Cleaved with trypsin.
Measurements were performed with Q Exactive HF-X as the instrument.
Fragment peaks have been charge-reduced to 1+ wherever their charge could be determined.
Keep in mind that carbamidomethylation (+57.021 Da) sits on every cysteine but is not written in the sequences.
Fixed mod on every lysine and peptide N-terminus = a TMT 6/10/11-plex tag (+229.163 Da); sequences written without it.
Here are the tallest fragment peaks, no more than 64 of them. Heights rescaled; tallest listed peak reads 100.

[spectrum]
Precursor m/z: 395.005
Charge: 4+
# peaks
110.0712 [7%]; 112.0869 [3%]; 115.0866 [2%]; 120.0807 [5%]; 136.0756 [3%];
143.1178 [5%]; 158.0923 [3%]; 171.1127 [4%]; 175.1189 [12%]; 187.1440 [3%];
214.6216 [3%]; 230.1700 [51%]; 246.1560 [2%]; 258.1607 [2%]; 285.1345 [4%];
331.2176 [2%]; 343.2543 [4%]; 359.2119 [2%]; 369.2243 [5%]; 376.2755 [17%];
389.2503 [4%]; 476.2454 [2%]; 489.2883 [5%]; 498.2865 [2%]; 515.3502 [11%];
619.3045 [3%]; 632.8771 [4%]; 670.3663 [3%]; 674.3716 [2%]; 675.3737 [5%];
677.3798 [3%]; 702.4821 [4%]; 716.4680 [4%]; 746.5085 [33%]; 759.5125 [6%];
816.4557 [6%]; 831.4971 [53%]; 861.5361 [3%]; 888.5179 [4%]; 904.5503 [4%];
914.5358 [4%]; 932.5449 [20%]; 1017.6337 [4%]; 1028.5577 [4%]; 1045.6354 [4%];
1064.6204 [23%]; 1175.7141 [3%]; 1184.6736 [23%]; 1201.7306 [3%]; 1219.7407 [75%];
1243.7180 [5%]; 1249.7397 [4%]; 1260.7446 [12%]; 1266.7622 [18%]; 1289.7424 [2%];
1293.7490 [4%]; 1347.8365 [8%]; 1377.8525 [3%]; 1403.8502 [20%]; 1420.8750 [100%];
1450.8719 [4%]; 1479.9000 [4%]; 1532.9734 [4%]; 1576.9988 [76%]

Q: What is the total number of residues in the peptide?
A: 7 residues long.

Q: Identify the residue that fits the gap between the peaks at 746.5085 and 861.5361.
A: That is a gap of 115.0276, so it matches aspartate (D) (residue mass 115.0269).

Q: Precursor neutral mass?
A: Computed: 1575.991 Da. Method: (m/z − 1.00728) × 4.

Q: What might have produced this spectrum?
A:
* EKDTIRK: 0.99

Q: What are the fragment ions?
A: precursor at 1576.9988; b3 at 831.4971; tag ion at 230.1700; y4 at 746.5085; b4 at 932.5449; y1 at 376.2755; y2-NH3 at 515.3502; a5 at 1017.6337; a4 at 904.5503; b2 at 716.4680; b4-H2O at 914.5358; b5 at 1045.6354; Imm-R-NH3 at 112.0869; y5 at 861.5361; b6 at 1201.7306; b1 at 359.2119; a1 at 331.2176

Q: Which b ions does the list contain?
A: b1, b2, b3, b4, b5 and b6.

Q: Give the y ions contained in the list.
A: y1, y4 and y5.

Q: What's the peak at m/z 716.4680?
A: The ion b2 accounts for m/z 716.4680: the first 2 residues (EK), charge 1+.